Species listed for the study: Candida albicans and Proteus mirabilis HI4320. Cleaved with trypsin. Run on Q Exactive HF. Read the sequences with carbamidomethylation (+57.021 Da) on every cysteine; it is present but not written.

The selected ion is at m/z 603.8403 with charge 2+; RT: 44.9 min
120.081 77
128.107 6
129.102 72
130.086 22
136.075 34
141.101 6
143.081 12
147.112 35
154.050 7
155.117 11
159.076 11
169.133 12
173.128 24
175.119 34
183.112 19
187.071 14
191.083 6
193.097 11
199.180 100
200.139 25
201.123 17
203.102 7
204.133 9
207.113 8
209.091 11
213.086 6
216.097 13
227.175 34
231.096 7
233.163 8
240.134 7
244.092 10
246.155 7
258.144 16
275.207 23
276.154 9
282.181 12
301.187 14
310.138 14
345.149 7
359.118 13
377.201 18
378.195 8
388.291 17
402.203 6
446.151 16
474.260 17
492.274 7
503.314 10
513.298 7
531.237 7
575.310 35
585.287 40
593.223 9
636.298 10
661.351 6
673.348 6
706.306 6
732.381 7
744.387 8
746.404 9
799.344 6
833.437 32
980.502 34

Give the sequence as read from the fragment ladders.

Neutral mass 1205.666 Da (precursor m/z 603.8403, 2+).

y fragments, read from the C-terminus, starting with one water and one proton (19.018):
y1 147.112: +128.094 = K
y2 275.207: +128.095 = K
y3 388.291: +113.084 = L/I
y4 503.314: +115.023 = D
y6 746.404: +243.090 = a gap that fits D + Q, or E + N, or G + W (order open)
y7 833.437: +87.033 = S
y8 980.502: +147.065 = F
Interval from the last y ion to the full peptide (MH+): 226.17 = maybe L/I + L/I

Together the steps give [226.17]FS[243.090]DLKK, with each open stretch written as its mass. L = Leu or Ile.

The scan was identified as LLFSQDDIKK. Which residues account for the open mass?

The gap of 226.17 is LL, calculated 226.168.
The gap of 243.090 is QD, calculated 243.086.
Its calculated mass is 1205.666 Da, and the precursor gives 1205.666.

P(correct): 0.99
Annotation:
  199.18 a2
  120.08 immonium F
  129.10 y1-H2O
  147.11 y1
  227.18 b2
  980.50 y8
  833.44 y7
  275.21 y2
  130.09 y1-NH3
  388.29 y3
  446.15 int SQDD
  359.12 int QDD
  503.31 y4
  746.40 y6